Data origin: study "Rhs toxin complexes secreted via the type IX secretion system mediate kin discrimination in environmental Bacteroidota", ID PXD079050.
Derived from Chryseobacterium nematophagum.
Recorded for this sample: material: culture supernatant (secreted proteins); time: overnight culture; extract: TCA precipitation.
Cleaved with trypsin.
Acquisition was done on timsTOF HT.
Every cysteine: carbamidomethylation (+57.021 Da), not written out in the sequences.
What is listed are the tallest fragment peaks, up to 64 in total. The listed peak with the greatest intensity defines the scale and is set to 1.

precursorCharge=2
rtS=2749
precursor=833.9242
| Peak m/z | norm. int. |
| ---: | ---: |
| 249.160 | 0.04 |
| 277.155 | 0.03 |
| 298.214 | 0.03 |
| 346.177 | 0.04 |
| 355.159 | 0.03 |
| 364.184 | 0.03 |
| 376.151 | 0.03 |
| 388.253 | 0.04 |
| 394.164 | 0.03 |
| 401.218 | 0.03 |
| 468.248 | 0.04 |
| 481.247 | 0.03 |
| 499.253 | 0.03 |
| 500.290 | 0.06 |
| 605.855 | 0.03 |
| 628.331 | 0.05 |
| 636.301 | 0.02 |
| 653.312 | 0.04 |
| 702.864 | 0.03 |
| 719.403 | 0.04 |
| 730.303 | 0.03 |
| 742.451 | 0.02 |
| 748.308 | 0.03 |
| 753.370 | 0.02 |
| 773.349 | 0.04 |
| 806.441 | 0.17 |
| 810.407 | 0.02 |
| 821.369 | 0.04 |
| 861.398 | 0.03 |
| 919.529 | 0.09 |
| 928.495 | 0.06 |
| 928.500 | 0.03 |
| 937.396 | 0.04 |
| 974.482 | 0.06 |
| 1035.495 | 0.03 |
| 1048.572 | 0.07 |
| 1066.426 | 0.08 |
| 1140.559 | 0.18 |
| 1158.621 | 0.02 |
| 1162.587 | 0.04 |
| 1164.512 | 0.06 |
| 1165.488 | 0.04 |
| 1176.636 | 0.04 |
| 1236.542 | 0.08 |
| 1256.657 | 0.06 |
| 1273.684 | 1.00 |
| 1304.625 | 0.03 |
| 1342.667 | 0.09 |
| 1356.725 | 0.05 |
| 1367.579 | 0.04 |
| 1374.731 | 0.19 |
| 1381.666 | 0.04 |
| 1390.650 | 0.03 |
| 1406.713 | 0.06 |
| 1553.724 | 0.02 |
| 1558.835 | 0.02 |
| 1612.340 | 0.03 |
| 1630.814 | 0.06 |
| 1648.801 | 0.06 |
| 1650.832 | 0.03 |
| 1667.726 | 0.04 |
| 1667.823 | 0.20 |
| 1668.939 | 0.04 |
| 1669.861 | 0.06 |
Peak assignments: y3 +LQK at 388.253; y6 +AM(ox)I at 719.403; y7 +S at 806.441; y8 +I at 919.529; y9 +E at 1048.572; y10 +Q at 1176.636; y11 +P at 1273.684; y12 +T at 1374.731; b3 +EYT at 394.164; b6 +PQE at 748.308; b7 +I at 861.398; y7-CH4SO at 742.451; y10-H2O at 1158.621; y11-NH3 at 1256.657; y11-H2O(2+) at 628.331; y12-H2O at 1356.725; b3-H2O at 376.151; b6-H2O at 730.303; internal PQE at 355.159; internal PQEI at 468.248
Sequence: EYTPQEISAM(ox)ILQK, probability 99%
Modified residues: oxidation on M10
Chemical formula: C73H119N17O25S
Share of listed intensity explained: 49%
Protein match: Chaperone protein DnaK (dnaK, A0A3M7LBM4)
Protein positions: 107-120
Protein's organism: Chryseobacterium nematophagum
Order taken from the database: E1-Y2, A9-I11, L12-K14